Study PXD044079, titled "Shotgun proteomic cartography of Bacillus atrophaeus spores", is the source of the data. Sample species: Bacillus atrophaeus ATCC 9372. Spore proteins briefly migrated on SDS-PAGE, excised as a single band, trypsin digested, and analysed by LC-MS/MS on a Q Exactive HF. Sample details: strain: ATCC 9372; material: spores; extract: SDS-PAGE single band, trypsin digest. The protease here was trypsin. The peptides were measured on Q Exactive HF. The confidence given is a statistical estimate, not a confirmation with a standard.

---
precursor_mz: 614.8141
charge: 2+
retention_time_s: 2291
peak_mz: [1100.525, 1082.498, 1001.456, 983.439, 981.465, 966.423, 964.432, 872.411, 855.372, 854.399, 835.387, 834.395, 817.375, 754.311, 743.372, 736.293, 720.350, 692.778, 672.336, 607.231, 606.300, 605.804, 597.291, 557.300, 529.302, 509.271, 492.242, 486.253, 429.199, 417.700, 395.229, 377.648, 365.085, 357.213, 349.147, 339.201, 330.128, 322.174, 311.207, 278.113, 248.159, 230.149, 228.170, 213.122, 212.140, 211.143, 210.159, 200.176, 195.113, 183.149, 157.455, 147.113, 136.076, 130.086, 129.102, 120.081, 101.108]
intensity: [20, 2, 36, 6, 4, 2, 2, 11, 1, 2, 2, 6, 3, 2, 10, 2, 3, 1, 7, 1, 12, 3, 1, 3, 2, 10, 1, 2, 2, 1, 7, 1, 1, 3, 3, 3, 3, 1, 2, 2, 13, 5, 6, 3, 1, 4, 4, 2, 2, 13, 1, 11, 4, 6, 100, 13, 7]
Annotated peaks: y1 = 147.113, y2 = 248.159, y3 = 395.229, y4 = 509.271, y5 = 672.336, y6 = 743.372, y7 = 872.411, y8 = 1001.456, y9 = 1100.525, b2 = 228.170, b3 = 357.213, b4 = 486.253, b5 = 557.300, b6 = 720.350, b7 = 834.395, b7++ = 417.700, b8 = 981.465, y1-H2O = 129.102, y1-NH3 = 130.086, y2-H2O = 230.149, y4-NH3 = 492.242, y7-H2O = 854.399, y8-H2O = 983.439, b2-H2O = 210.159, b2-NH3 = 211.143, b3-H2O = 339.201, b7-NH3 = 817.375, b8-NH3 = 964.432, a1 = 101.108, a2 = 200.176, parent-H2O++ = 605.804, parent-NH3++ = 606.300, int YN = 278.113, int EEA = 330.128, int AYN = 349.147, int VEEA = 429.199, imm(F) = 120.081, imm(Y) = 136.076
Call: KVEEAYNFTK
Estimated confidence: high
Mods: none
Error: +0.1 ppm
Share of listed intensity explained: 89%
Bonds covered: 9 of 9
Protein: Small ribosomal subunit protein uS2 (rpsB, A0ABM5LWD6)
Taxon: Bacillus atrophaeus
Neutral mass: 1227.614 Da